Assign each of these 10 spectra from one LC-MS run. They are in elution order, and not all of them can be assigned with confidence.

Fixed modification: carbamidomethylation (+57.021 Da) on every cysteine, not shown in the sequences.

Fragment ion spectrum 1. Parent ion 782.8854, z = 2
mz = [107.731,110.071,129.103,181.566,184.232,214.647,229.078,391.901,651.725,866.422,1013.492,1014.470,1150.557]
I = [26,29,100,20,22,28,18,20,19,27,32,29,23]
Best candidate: ALTEHFADEFKEK (high, 90%)
Formula: C71H105N17O23 | Bonds covered: 4 of 12 | Residues the ladder does not order: A1-E4, A7-E9, F10-K13
Marked peaks: 110.071 -> imm. H, 129.103 -> y1-H2O, 866.422 -> y7, 1013.492 -> y8, 1014.470 -> b9, 1150.557 -> y9

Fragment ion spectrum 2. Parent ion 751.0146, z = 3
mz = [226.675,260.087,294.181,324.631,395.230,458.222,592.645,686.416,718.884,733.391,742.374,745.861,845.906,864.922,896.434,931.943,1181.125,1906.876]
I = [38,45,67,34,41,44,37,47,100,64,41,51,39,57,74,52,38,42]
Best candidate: SGDEATSLADYVTRM[Oxidation]PEHQK (high, 90%)
Formula: C93H147N27O36S | Bonds covered: 5 of 19 | Residues the ladder does not order: S1-D3, S7-L8, A9-K20
Marked peaks: 260.087 -> b3, 745.861 -> y12^2, 845.906 -> y14^2, 896.434 -> y15^2, 931.943 -> y16^2

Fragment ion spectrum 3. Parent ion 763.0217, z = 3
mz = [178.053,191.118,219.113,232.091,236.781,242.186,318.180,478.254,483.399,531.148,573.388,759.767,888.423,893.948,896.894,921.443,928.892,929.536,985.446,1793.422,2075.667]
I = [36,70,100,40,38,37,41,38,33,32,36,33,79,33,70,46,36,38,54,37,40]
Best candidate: AFVLDECDKM[Oxidation]LDQIDM[Oxidation]RR (low, 60%)
Marked peaks: 191.118 -> a2, 219.113 -> b2, 318.180 -> b3, 478.254 -> y3, 896.894 -> b15-NH3^2, 928.892 -> y14^2, 985.446 -> y15^2

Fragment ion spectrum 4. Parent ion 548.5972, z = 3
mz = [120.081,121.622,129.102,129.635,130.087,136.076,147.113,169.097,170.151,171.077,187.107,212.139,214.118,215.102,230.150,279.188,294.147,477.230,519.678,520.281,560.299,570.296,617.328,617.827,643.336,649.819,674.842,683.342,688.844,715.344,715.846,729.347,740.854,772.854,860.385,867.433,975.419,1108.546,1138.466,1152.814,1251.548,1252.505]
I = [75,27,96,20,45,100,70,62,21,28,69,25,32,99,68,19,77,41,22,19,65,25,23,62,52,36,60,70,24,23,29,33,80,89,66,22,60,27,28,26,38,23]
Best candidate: VDMAGRDLTDYLM[Oxidation]K (high, 90%)
Formula: C69H114N18O24S2 | Bonds covered: 6 of 13 | Residues the ladder does not order: A4-D10, Y11-L12
Marked peaks: 129.102 -> y1-H2O, 130.087 -> y1-NH3, 136.076 -> imm. Y, 147.113 -> y1, 187.107 -> a2, 215.102 -> b2, 230.150 -> y2-CH4SO, 294.147 -> y2, 477.230 -> y12^3, 570.296 -> y4, 617.827 -> y11-CH4SO^2, 649.819 -> y11^2, 683.342 -> y12-CH4SO^2, 715.344 -> y12^2, 715.846 -> y12^2 M+1, 740.854 -> y13-CH4SO^2, 772.854 -> y13^2

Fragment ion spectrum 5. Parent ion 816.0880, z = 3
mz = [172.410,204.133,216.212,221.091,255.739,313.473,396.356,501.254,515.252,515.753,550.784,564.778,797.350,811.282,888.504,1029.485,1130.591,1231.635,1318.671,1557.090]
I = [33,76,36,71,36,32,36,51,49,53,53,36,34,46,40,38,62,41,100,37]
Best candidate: YGVEDKLSHVSTGGGASLELLEGK (high, 90%)
Formula: C106H172N28O38 | Bonds covered: 7 of 23 | Residues the ladder does not order: Y1-G2, V3-H9, G13-A16, S17-E22, G23-K24
Marked peaks: 204.133 -> y2, 221.091 -> b2, 515.252 -> b9^2, 515.753 -> b9^2 M+1, 564.778 -> b10^2, 888.504 -> y8, 1029.485 -> b9, 1130.591 -> y12, 1231.635 -> y13, 1318.671 -> y14

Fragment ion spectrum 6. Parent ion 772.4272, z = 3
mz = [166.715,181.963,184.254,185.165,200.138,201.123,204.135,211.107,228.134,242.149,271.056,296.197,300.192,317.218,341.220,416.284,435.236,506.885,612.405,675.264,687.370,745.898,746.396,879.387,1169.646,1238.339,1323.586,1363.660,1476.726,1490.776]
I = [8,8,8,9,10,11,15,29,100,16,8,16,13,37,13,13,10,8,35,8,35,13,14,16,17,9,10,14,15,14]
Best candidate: VQLSLVANPSHLEAEDPVVLGK (high, 90%)
Formula: C103H171N27O33 | Bonds covered: 8 of 21 | Residues the ladder does not order: V1-Q2, S4-N8, P9-H11, L12-D16, P17-V18, G21-K22
Marked peaks: 200.138 -> a2, 201.123 -> int LS, 204.135 -> y2, 211.107 -> b2-NH3, 228.134 -> b2, 242.149 -> int QL, 296.197 -> int PVV, 300.192 -> y3-NH3, 317.218 -> y3, 341.220 -> b3, 416.284 -> y4, 435.236 -> int PSHL, 612.405 -> y6, 745.898 -> y14^2, 746.396 -> y14^2 M+1, 1169.646 -> y11, 1490.776 -> y14

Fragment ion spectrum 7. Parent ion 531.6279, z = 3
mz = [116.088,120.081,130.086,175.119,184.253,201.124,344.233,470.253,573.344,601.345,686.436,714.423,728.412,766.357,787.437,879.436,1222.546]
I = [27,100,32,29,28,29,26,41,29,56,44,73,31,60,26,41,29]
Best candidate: RPFSILLFDEVEK (high, 90%)
Formula: C75H117N17O21 | Bonds covered: 3 of 12 | Residues the ladder does not order: R1-I5, F8-K13
Marked peaks: 120.081 -> imm. F, 130.086 -> y1-NH3, 201.124 -> int SI, 470.253 -> b4-H2O, 601.345 -> b5, 686.436 -> a6, 714.423 -> b6, 766.357 -> y6, 879.436 -> y7

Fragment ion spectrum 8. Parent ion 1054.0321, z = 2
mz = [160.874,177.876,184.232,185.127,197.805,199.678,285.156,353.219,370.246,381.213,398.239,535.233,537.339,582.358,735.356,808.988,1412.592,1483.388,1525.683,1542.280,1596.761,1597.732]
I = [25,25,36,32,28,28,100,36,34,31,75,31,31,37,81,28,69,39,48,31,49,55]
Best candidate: LGNLIAIYDDNGISIDGDTK (high, 90%)
Formula: C91H147N23O34 | Bonds covered: 7 of 19 | Residues the ladder does not order: L1-N3, Y8-I13, S14-I15, D16-K20
Marked peaks: 185.127 -> int IA, 285.156 -> b3, 370.246 -> a4, 381.213 -> b4-NH3, 398.239 -> b4, 535.233 -> y5, 582.358 -> b6, 735.356 -> y7, 1412.592 -> y13, 1525.683 -> y14, 1596.761 -> y15

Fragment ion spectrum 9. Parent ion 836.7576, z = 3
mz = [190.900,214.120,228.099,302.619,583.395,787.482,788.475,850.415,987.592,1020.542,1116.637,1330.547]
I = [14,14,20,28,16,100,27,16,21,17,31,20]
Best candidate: SASASNLEEAM[Oxidation]SVVESIGFPVIVR (low, 60%)
Marked peaks: 228.099 -> b3-H2O, 583.395 -> y5, 787.482 -> y7, 987.592 -> y9, 1116.637 -> y10

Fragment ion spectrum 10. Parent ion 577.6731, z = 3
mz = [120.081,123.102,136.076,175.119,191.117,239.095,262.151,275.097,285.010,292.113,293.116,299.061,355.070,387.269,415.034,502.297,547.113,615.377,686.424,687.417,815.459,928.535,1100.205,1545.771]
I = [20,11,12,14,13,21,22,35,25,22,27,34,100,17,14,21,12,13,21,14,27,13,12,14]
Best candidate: AFGTLILSIEALDVLR (high, 90%)
Formula: C80H135N19O23 | Bonds covered: 7 of 15 | Residues the ladder does not order: A1-S8, V14-L15
Marked peaks: 120.081 -> imm. F, 175.119 -> y1, 191.117 -> a2, 387.269 -> y3, 502.297 -> y4, 615.377 -> y5, 686.424 -> y6, 815.459 -> y7, 928.535 -> y8

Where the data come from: The sample comes from Aspergillus brasiliensis CBS 101740. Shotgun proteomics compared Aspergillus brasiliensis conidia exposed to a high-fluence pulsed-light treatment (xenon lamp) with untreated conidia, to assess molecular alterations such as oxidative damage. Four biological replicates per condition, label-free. Recorded for this sample: strain: CBS 101740; material: conidia; treatment: untreated control; dose: 0 J/cm2. Protease: trypsin. Instrument for these spectra: Q Exactive HF.